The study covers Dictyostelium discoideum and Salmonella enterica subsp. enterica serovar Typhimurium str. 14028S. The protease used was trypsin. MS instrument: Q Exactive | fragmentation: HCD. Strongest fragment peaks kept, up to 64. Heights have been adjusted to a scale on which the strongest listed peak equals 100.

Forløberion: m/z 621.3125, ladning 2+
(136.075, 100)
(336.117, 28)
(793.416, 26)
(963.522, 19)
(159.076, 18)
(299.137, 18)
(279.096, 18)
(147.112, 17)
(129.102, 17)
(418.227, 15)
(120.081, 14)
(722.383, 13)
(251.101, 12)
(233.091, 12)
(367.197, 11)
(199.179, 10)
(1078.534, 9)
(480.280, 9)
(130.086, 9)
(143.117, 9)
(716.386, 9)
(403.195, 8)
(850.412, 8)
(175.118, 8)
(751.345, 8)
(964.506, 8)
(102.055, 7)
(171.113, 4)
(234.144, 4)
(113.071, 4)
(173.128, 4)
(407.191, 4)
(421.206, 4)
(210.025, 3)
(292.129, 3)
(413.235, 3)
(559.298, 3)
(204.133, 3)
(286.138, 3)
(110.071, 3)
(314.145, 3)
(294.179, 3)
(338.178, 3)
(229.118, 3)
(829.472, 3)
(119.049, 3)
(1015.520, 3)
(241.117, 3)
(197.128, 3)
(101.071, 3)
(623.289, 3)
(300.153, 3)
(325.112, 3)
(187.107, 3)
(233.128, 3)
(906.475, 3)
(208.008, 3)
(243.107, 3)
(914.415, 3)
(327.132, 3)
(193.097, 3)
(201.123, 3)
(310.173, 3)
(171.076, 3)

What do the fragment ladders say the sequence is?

Charge 2+ and m/z 621.3125 put the neutral mass of the precursor at 1240.610 Da.

The y-ion series, read from the C-terminus, with a start of 19.018 (water plus a proton):
y1 147.112: +128.094 = K
y2 310.173: +163.061 = Y
y3 367.197: +57.024 = G
y4 480.280: +113.083 = L/I
y6 722.383: +242.103 = a gap, perhaps N + Q
y7 793.416: +71.033 = A
y9 963.522: +170.106 = a gap, perhaps A + V, or G + L/I
y10 1078.534: +115.012 = D
Final y -> MH+: 163.08 = Y

b-ion series, N-terminus onward, starting at 1.007 (a proton):
b2 279.096: +278.089 = a gap, perhaps D + Y, or M + M(+15.99)
b3 336.117: +57.021 = G

Between the cleavages of b 336.117 and y 793.416, by the precursor mass: 113.09 = L/I

The steps fix YDGLA[gap 242.103]LGYK, where a mass stands for residues that they leave open. L is written for L/I.

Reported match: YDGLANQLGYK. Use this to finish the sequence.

242.103 = NQ (calculated 242.102)
Its calculated mass is 1240.609 Da, and the precursor gives 1240.610.

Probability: 0.99
Assignments: 101.07: imm. Q; 129.10: y1-H2O; 130.09: y1-NH3; 136.08: imm. Y; 143.12: internal-GL-CO; 147.11: y1; 171.11: internal-GL; 243.11: internal-NQ; 251.10: a2; 279.10: b2; 286.14: internal-DGL; 310.17: y2; 314.15: internal-ANQ; 336.12: b3; 367.20: y3; 480.28: y4; 722.38: y6; 793.42: y7; 963.52: y9; 1078.53: y10